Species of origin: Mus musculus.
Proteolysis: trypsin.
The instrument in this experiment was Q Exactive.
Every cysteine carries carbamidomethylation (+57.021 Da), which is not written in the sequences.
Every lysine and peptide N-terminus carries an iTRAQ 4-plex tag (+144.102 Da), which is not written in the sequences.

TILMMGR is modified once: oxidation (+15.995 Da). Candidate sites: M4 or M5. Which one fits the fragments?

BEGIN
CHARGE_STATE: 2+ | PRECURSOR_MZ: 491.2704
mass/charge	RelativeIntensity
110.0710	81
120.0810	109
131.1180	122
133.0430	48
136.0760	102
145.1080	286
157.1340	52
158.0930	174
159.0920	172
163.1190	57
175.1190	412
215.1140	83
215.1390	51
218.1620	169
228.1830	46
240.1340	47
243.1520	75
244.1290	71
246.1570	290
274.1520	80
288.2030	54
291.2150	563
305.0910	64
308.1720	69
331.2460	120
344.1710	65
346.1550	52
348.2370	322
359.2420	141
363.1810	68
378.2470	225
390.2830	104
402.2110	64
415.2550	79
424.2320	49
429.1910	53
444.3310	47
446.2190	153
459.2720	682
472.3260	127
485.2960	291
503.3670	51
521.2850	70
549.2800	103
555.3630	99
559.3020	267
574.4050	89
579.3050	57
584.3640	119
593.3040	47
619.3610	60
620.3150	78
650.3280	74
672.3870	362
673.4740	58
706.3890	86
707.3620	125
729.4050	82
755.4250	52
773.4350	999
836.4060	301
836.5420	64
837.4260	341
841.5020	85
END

The site turns out to be M4: TILM[Oxidation]MGR. A fit to y3 at 363.1810 and b4 at 619.3610 is obtained with M4 and not with M5.

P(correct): 0.95
Peaks accounted for: precursor-CH4SO 2+ = 459.2720, y1 = 175.1190, y6-CH4SO = 672.3870, b1 = 246.1570, tag ion = 145.1080, y5-CH4SO = 559.3020, y1-NH3 = 158.0930, a1 = 218.1620, y4-CH4SO = 446.2190, b2 = 359.2420, b3 = 472.3260, a2 = 331.2460, b4-CH4SO = 555.3630, y2-NH3 = 215.1140, y3 = 363.1810, b4 = 619.3610, y3-NH3 = 346.1550, a3 = 444.3310